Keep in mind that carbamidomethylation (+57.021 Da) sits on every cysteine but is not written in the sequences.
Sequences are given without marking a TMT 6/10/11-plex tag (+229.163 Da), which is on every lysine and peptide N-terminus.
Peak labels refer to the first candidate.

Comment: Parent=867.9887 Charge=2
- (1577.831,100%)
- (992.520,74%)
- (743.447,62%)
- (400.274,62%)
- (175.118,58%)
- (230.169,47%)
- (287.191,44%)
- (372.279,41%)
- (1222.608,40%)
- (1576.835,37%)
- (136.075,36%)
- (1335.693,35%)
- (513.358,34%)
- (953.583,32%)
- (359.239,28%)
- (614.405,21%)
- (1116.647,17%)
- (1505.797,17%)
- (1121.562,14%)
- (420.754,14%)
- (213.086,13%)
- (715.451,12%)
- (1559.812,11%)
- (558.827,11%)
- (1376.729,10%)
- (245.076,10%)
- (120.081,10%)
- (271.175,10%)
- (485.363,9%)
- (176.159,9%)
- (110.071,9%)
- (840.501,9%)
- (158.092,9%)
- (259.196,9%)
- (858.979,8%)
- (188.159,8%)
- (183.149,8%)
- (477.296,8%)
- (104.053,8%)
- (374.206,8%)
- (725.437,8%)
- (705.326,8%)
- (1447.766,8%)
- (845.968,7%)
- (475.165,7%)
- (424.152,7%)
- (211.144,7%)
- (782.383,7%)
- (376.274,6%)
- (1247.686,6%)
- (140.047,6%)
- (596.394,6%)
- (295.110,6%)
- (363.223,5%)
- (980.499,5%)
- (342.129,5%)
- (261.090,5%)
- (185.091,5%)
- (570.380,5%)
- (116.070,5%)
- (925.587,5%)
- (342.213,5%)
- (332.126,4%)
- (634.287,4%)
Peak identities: 175.118 is y1 +R, 359.239 is y3 +AI, 782.383 is y6 +YME, 992.520 is y8 +PI, 1121.562 is y9 +E, 1222.608 is y10 +T, 1335.693 is y11 +I, 287.191 is b1 +G, 400.274 is b2 +I, 513.358 is b3 +I, 614.405 is b4 +T, 743.447 is b5 +E, 840.501 is b6 +P, 953.583 is b7 +I, 1116.647 is b8 +Y, 1247.686 is b9 +M, 1376.729 is b10 +E, 1447.766 is b11 +A, 158.092 is y1-NH3, 271.175 is y2-NH3, 342.213 is y3-NH3, 596.394 is b4-H2O, 725.437 is b5-H2O, 259.196 is a1, 372.279 is a2, 485.363 is a3, 715.451 is a5, 925.587 is a7, 858.979 is p-H2O^2+, 183.149 is int(PI-CO), 211.144 is int(PI), 261.090 is int(ME), 295.110 is int(YM), 332.126 is int(MEA), 374.206 is int(PIY), 424.152 is int(YME), 634.287 is int(PIYME), 705.326 is int(PIYMEA), 104.053 is imm(M), 136.075 is imm(Y), 230.169 is tag ion
Best hit: GIITEPIYMEAIR (confidence 0.99)
Mods: only the fixed ones | Chemical formula: C76[13C]4H132N17[15N]O22S | Theoretical neutral mass: 1733.9589 Da | Error: +2.3 ppm | Neutral mass: 1733.963 Da

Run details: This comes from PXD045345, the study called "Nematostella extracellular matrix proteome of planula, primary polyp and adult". Derived from Nematostella vectensis. Conditions of this sample: material: decellularized mesoglea (extracellular matrix). Digestion of the proteins employed trypsin. MS/MS acquired on Q Exactive.